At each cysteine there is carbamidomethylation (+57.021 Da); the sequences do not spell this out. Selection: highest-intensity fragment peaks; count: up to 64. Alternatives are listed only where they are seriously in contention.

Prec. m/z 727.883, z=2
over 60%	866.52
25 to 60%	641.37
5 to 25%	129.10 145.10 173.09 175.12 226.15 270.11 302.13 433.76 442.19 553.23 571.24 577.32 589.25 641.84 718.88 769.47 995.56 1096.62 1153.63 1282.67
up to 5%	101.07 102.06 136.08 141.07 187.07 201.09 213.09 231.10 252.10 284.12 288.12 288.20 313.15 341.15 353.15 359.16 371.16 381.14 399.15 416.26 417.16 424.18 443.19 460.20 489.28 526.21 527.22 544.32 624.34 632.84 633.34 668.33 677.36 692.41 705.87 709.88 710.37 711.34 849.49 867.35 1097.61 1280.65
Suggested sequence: TAEGTEPKPQGAIR
How sure: 0.99
Modifications: none; Molecular formula: C61H103N19O22; Explained intensity: 87%; Backbone bonds with an ion: 12 of 13; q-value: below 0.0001; Protein's organism: Mus musculus; Neutral mass: 1453.751 Da; Order not shown by the fragments: G11-A12
Peak annotations:
mz,ion
101.07,imm(Q)
102.06,imm(E)
145.10,a2
173.09,b2
175.12,y1
187.07,int EG
201.09,int AE
213.09,int TE-H2O
226.15,int PK
231.10,int TE
270.11,int EGT-H2O
284.12,b3-H2O
288.12,int EGT
288.20,y2
302.13,b3
341.15,b4-H2O
359.16,b4
416.26,y4
417.16,int EGTE
433.76,y8++
442.19,b5-H2O
460.20,b5
489.28,y9-H2O++
544.32,y5
571.24,b6-H2O
577.32,y11++
589.25,b6
624.34,y6-NH3
632.84,y12-H2O++
633.34,y12-H2O++ iso1
641.37,y6
641.84,y12++
677.36,y13++
718.88,p-H2O++
769.47,y7
849.49,y8-NH3
866.52,y8
995.56,y9
1096.62,y10
1153.63,y11
1280.65,b13
1282.67,y12

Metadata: Material from Mus musculus was analysed. Sample details: material: whole brain lysate immunoprecipitate; treatment: control IgG IP; extract: gel plug in-gel tryptic digest. Protein cleavage by trypsin. Instrument | Q Exactive Plus.